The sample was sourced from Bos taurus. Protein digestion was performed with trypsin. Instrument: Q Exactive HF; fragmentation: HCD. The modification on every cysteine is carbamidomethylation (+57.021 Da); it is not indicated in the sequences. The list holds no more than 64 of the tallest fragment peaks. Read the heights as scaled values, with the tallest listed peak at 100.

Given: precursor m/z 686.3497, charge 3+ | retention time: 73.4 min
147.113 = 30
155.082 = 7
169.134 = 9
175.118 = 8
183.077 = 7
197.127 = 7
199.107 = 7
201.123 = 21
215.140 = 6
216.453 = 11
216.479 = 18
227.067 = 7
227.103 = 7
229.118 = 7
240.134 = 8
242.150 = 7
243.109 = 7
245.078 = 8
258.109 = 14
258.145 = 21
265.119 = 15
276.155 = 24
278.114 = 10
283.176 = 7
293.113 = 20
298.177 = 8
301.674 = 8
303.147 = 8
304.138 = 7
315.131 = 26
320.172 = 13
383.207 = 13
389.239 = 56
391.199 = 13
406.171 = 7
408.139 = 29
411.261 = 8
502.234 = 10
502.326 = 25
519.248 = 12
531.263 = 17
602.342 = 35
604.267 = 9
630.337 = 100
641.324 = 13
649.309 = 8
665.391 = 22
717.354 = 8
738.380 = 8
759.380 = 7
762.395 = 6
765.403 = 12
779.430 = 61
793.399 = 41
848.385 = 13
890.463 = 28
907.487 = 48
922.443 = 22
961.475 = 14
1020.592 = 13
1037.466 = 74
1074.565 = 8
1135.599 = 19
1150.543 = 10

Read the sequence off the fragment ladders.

With m/z 686.3497 and charge 3+, the precursor has a neutral mass of 2056.027 Da.

y ions read from the C-terminal end; the starting point is water plus a proton (19.018):
y1 147.113: +128.095 = K
y2 276.155: +129.042 = E
y3 389.239: +113.084 = L/I
y4 502.326: +113.087 = L/I
y5 665.391: +163.065 = Y
y6 779.430: +114.039 = N
y7 907.487: +128.057 = Q
y9 1135.599: +228.112 = perhaps D + L/I, or E + V, or M + P (order unknown)
Delta mass, final y ion to intact peptide (MH+): 921.44 = a gap, not read here

Stepping through the b ions from the N-terminus, beginning from a proton (1.007):
b2 320.172: +319.165 = perhaps R + Y (order unknown)
b 531.263: +211.091 = perhaps N + P (order unknown)
b 630.337: +99.074 = V
b 793.399: +163.062 = Y
b 922.443: +129.044 = E
b 1037.466: +115.023 = D
b 1150.543: +113.077 = L/I

So far the sequence reads <gap 319.165><gap 211.091>VYEDLQNYLLEK, with masses in place of the unread parts. Any L could be I.

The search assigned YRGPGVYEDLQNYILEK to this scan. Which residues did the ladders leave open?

Gap 319.165 -> YR (319.164)
Gap 211.091 -> GPG (211.096)
Its calculated mass is 2056.027 Da, and the precursor gives 2056.027.

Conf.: 0.99
Ions assigned:
y1 147.113
int GP 155.082
int DL-CO 201.123
int ED-H2O 227.067
int DL 229.118
int LQ 242.150
int QN 243.109
int ED 245.078
y2-H2O 258.145
int YE-CO 265.119
y2 276.155
int NY 278.114
int YE 293.113
b2-NH3 303.147
b2 320.172
y3 389.239
int NYI 391.199
int QNY 406.171
int YED 408.139
y4 502.326
b5 531.263
a6 602.342
b6 630.337
y5 665.391
a7 765.403
y6 779.430
b7 793.399
y7-NH3 890.463
y7 907.487
b8 922.443
b9 1037.466
y9 1135.599
b10 1150.543
Another precursor seems to contribute: TPVLLMLGQEDR (2+, m/z 686.37): y1 175.118, b2 199.107, b3 298.177, b4 411.261, y5 604.267, y6 717.354, y8 961.475, y9 1074.565